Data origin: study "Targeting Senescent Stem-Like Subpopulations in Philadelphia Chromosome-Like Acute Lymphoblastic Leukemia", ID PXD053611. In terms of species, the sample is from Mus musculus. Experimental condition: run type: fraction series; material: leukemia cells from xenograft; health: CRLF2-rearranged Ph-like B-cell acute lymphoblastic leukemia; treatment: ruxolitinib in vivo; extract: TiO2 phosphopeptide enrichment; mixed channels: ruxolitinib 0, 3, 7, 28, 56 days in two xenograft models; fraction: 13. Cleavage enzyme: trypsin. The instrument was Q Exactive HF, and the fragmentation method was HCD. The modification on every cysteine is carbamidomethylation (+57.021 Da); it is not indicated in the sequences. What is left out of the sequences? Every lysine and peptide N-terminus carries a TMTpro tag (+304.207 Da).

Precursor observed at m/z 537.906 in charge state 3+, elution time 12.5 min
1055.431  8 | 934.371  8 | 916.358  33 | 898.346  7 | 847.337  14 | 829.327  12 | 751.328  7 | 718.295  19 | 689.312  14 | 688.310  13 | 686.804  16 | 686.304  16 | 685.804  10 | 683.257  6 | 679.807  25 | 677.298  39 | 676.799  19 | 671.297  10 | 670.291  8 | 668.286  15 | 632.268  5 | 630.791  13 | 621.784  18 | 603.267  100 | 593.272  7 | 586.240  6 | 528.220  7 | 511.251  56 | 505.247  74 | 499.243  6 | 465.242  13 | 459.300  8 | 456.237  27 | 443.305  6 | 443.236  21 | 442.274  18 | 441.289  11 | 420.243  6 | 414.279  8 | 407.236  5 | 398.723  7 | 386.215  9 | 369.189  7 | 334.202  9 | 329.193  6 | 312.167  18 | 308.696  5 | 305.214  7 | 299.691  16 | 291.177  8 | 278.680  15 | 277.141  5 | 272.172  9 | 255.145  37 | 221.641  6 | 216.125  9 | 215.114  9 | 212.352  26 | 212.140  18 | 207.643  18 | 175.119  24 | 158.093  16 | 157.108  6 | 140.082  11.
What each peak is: 157.108 [y1-H2O], 158.093 [y1-NH3], 175.119 [y1], 221.641 [b1(2+)], 255.145 [y2-NH3], 272.172 [y2], 291.177 [b2-NH3(2+)], 299.691 [b2(2+)], 305.214 [whole tag], 312.167 [y3-NH3], 329.193 [y3], 334.202 [b3-H3PO4(2+)], 369.189 [y4-NH3], 386.215 [y4], 398.723 [b4-H3PO4(2+)], 414.279 [a1], 442.274 [b1], 443.236 [y5], 456.237 [b5-H3PO4(2+)], 505.247 [precursor-H3PO4(3+)], 586.240 [y6-NH3], 593.272 [b8-H3PO4(2+)], 603.267 [y6], 621.784 [b9-H3PO4(2+)], 718.295 [y7], 829.327 [y8-H2O], 847.337 [y8], 916.358 [y9-H3PO4]
First choice: HRS(ph)EDCGGGPR
Estimated confidence: secure
Mods: phosphorylation on S3 | Elemental formula: C54[13C]7H100N21[15N]2O24PS | Calculated monoisotopic mass: 1610.6945 Da | Explained intensity: 53% | Cleavages seen: 10 of 10 | Protein match: Transcription factor 20 (Tcf20, Q9EPQ8) | Position in protein: 1817-1827 | Species: Mus musculus | Observed mass: 1610.696 Da | Residues the ladder does not order: none